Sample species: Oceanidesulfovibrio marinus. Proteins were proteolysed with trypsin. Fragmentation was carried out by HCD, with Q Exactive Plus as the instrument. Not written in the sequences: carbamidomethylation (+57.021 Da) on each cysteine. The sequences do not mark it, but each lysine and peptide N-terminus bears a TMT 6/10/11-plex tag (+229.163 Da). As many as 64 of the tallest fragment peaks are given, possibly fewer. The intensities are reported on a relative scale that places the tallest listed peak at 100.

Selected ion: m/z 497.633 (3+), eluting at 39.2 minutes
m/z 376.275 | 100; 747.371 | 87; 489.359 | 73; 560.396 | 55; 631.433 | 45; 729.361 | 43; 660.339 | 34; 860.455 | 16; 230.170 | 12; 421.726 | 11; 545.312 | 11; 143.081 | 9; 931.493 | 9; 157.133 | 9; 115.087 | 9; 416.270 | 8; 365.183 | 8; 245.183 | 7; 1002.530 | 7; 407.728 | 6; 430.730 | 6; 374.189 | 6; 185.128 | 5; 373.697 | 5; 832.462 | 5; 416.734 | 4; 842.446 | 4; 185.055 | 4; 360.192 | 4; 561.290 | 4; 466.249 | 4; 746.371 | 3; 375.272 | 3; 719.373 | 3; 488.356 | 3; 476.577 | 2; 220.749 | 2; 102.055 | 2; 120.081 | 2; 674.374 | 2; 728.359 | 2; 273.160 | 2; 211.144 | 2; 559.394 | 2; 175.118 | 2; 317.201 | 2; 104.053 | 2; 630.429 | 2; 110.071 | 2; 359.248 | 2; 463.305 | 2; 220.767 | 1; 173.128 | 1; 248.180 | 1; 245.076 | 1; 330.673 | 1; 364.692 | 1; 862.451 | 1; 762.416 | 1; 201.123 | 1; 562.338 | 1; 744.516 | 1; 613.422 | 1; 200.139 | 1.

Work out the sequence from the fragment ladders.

With a charge of 3+, the precursor at m/z 497.633 amounts to 1489.877 Da as a neutral molecule.

The y ladder begins at 19.018 (water plus a proton) and is read from the C-terminus:
y1 376.275: +357.257 = K(+229.16)
y2 489.359: +113.084 = L/I
y3 560.396: +71.037 = A
y4 631.433: +71.037 = A
y5 744.516: +113.083 = L/I
How far from the last y ion to MH+? 746.37 = residues left unassigned

Here is the b series, read from the N-terminus and starting from a proton (1.007):
b1 317.201: +316.194 = S with the terminal +229.16
b2 416.270: +99.069 = V
b3 545.312: +129.042 = E
b4 660.339: +115.027 = D
b5 747.371: +87.032 = S
b6 860.455: +113.084 = L/I
b7 931.493: +71.038 = A
b8 1002.530: +71.037 = A
What is left from the last b ion to MH+ less water: 470.34 = a gap (could be K(+229.16) + L/I, in either order)

Peptide matched to the spectrum: SVEDSIAALK, computed mass 1489.876 Da. The ladders do not distinguish L from I.

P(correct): 99%
Fragment matches: 376.275 y1+, 489.359 y2+, 245.183 y2++, 560.396 y3+, 631.433 y4+, 744.516 y5+, 317.201 b1+, 416.270 b2+, 545.312 b3+, 660.339 b4+, 747.371 b5+, 860.455 b6+, 931.493 b7+, 1002.530 b8+, 359.248 y1-NH3+, 613.422 y4-H2O+, 729.361 b5-H2O+, 842.446 b6-H2O+, 719.373 a5+, 832.462 a6+, 115.087 internal AA-CO, 143.081 internal AA, 157.133 internal IA-CO, 173.128 internal SI-CO, 185.128 internal IA, 201.123 internal SI, 245.076 internal ED, 102.055 imm E, 230.170 whole tag